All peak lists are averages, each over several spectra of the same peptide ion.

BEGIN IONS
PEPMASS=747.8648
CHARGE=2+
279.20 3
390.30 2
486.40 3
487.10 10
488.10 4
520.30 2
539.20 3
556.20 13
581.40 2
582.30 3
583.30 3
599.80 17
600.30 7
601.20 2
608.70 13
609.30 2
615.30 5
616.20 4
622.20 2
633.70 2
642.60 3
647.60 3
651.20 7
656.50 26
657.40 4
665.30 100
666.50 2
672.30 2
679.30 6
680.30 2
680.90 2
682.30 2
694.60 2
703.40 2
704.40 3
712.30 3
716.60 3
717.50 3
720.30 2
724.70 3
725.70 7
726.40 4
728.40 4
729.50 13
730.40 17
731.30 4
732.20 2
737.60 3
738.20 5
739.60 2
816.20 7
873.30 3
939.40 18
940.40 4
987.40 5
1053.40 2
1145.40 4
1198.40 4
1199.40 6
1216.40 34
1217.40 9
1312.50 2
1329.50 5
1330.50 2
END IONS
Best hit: IVNDNPYGNGTAIF - high
Chemical formula: C67H99N17O22
Monoisotopic mass: 1493.7151 Da
Intensity explained: 30%
Bonds covered: 8 of 13
Organism: Rattus norvegicus
Order taken from the database: I1-D4, P6-Y7, G10-T11
What each peak is:
279.20 y2
539.20 b5-NH3
556.20 b5
622.20 y6
679.30 y7
680.30 y7 isotope
816.20 b7
873.30 b8
939.40 y9
940.40 y9 isotope
987.40 b9
1053.40 y10
1145.40 b11
1198.40 b12-H2O
1199.40 b12-NH3
1216.40 b12
1217.40 b12 isotope
1312.50 b13-NH3
1329.50 b13
1330.50 b13 isotope

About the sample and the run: The sample derives from Rattus norvegicus. Fragmentation: CID. Fragment m/z values are accurate only to about 0.5.